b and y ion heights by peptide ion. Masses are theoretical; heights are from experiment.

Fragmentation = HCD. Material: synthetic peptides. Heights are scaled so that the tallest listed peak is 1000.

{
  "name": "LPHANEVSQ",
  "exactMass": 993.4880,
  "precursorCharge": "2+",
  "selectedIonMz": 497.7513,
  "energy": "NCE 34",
  "msms": [[848.426, 70, "b8"], [761.394, 250, "b7"], [662.326, 380, "b6"], [533.283, 60, "b5"], [419.240, 90, "b4"], [348.203, 70, "b3"], [331.666, 50, "b6^2"], [234.108, 720, "y2"], [211.144, 40, "b2"], [147.076, 1000, "y1"]]
}

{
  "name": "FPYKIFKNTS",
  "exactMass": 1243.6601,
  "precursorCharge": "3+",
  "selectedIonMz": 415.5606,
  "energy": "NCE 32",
  "msms": [[1000.546, 410, "y8"], [837.483, 1000, "y7"], [709.388, 620, "y6"], [649.371, 190, "b5"], [596.304, 940, "y5"], [549.303, 520, "y9^2"], [500.777, 180, "y8^2"], [449.235, 800, "y4"], [419.245, 400, "y7^2"], [245.128, 300, "b2"], [207.098, 250, "y2"], [106.050, 330, "y1"]]
}

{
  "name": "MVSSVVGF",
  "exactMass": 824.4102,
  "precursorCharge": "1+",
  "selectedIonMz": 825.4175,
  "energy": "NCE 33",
  "msms": [[504.249, 438, "b5"], [405.180, 438, "b4"], [322.176, 178, "y3"], [318.148, 288, "b3"], [231.116, 1000, "b2"], [223.108, 151, "y2"], [166.086, 110, "y1"]]
}

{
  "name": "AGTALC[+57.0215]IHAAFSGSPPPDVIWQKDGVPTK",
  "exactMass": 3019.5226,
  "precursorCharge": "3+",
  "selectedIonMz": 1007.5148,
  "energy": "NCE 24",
  "msms": [[1962.974, 30, "b20"], [1676.901, 70, "y15"], [1579.848, 100, "y14"], [1482.795, 110, "y13"], [1344.636, 430, "b14"], [1338.666, 120, "b26^2"], [1304.155, 70, "y24^2"], [1260.621, 70, "b24^2"], [1257.604, 50, "b13"], [1200.583, 40, "b12"], [1171.647, 50, "y10"], [1167.598, 130, "y22^2"], [1113.551, 80, "b11"], [1099.068, 40, "y21^2"], [1063.549, 30, "y20^2"], [1058.563, 110, "y9"], [1028.031, 40, "y19^2"], [981.991, 40, "b20^2"], [966.483, 90, "b10"], [925.449, 70, "b19^2"], [910.981, 40, "y17^2"], [895.445, 80, "b9"], [882.470, 30, "y16^2"], [872.484, 30, "y8"], [838.954, 1000, "y15^2"], [824.408, 80, "b8"], [790.428, 140, "y14^2"], [741.901, 30, "y13^2"], [721.348, 40, "b15^2"], [672.822, 30, "b14^2"], [635.861, 80, "y11^2"], [574.265, 30, "b6"], [529.785, 50, "y9^2"], [501.303, 120, "y5"], [414.235, 60, "b5"], [345.213, 340, "y3"], [248.160, 30, "y2"], [147.113, 30, "y1"]]
}

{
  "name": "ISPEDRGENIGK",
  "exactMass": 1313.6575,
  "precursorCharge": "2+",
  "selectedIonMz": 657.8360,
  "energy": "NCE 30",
  "msms": [[1201.581, 40, "y11"], [1168.559, 60, "b11"], [1114.549, 220, "y10"], [1111.538, 90, "b10"], [1017.496, 20, "y9"], [998.454, 80, "b9"], [888.453, 30, "y8"], [884.411, 40, "b8"], [773.426, 50, "y7"], [617.325, 10, "y6"], [601.294, 430, "y11^2"], [557.778, 1000, "y10^2"], [499.731, 20, "b9^2"], [444.730, 40, "y8^2"], [431.261, 30, "y4"], [387.217, 10, "y7^2"], [317.218, 30, "y3"], [204.134, 200, "y2"], [201.123, 100, "b2"], [147.113, 60, "y1"]]
}

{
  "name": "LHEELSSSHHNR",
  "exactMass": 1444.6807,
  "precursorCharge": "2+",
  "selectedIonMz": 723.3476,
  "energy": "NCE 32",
  "msms": [[1332.604, 10, "y11"], [1271.576, 20, "b11"], [1195.545, 900, "y10"], [1157.533, 20, "b10"], [1066.502, 430, "y9"], [1020.474, 20, "b9"], [937.460, 330, "y8"], [883.416, 10, "b8"], [824.376, 500, "y7"], [796.384, 10, "b7"], [737.344, 190, "y6"], [709.352, 40, "b6"], [666.806, 620, "y11^2"], [650.312, 110, "y5"], [622.320, 90, "b5"], [598.276, 120, "y10^2"], [563.280, 110, "y4"], [533.755, 20, "y9^2"], [509.235, 240, "b4"], [469.234, 10, "y8^2"], [426.221, 160, "y3"], [380.193, 370, "b3"], [289.162, 130, "y2"], [251.150, 1000, "b2"], [175.119, 70, "y1"]]
}

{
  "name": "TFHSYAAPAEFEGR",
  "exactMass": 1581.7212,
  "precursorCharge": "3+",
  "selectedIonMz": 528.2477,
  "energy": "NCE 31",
  "msms": [[1075.484, 20, "b10"], [947.458, 10, "y9"], [946.442, 20, "b9"], [876.421, 20, "y8"], [805.384, 420, "y7"], [778.352, 440, "b7"], [708.331, 710, "y6"], [707.315, 310, "b6"], [637.294, 670, "y5"], [636.278, 70, "b5"], [508.251, 570, "y4"], [473.214, 100, "b4"], [438.714, 60, "y8^2"], [438.206, 120, "b8^2"], [403.196, 1000, "y7^2"], [389.680, 40, "b7^2"], [386.182, 130, "b3"], [361.183, 200, "y3"], [354.669, 10, "y6^2"], [354.161, 20, "b6^2"], [254.629, 40, "y4^2"], [249.123, 30, "b2"], [232.140, 270, "y2"], [175.119, 200, "y1"]]
}

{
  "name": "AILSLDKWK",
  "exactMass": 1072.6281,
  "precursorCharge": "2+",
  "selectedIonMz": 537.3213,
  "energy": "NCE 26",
  "msms": [[927.530, 60, "b8"], [889.514, 1000, "y7"], [776.430, 600, "y6"], [689.398, 150, "y5"], [613.356, 30, "b6"], [576.314, 90, "y4"], [501.803, 110, "y8^2"], [461.287, 100, "y3"], [445.261, 670, "y7^2"], [388.719, 30, "y6^2"], [385.245, 60, "b4"], [333.192, 50, "y2"], [298.213, 110, "b3"], [185.128, 470, "b2"], [147.113, 50, "y1"]]
}

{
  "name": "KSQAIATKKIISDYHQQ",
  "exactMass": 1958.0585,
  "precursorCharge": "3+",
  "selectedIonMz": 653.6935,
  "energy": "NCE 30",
  "msms": [[1131.579, 75, "y9"], [1003.484, 418, "y8"], [915.989, 567, "y16^2"], [907.002, 269, "b16^2"], [890.400, 627, "y7"], [872.473, 90, "y15^2"], [842.973, 627, "b15^2"], [828.494, 388, "b8"], [808.444, 164, "y14^2"], [777.316, 597, "y6"], [774.443, 105, "b14^2"], [772.925, 90, "y13^2"], [716.383, 134, "y12^2"], [700.399, 224, "b7"], [692.912, 328, "b13^2"], [690.284, 164, "y5"], [635.398, 75, "b12^2"], [630.341, 90, "y10^2"], [599.351, 179, "b6"], [591.882, 388, "b11^2"], [575.257, 403, "y4"], [566.293, 493, "y9^2"], [535.340, 702, "b10^2"], [528.314, 164, "b5"], [478.798, 702, "b9^2"], [415.230, 134, "b4"], [412.194, 239, "y3"], [344.193, 75, "b3"], [288.132, 105, "y4^2"], [275.135, 239, "y2"], [216.134, 90, "b2"], [147.076, 1000, "y1"]]
}

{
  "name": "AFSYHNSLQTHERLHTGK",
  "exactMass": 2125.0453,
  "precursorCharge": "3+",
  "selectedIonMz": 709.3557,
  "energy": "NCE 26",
  "msms": [[954.477, 1000, "y16^2"], [910.961, 125, "y15^2"], [829.430, 625, "y14^2"], [760.900, 375, "y13^2"], [711.426, 125, "y6"], [703.879, 250, "y12^2"], [219.113, 125, "b2"]]
}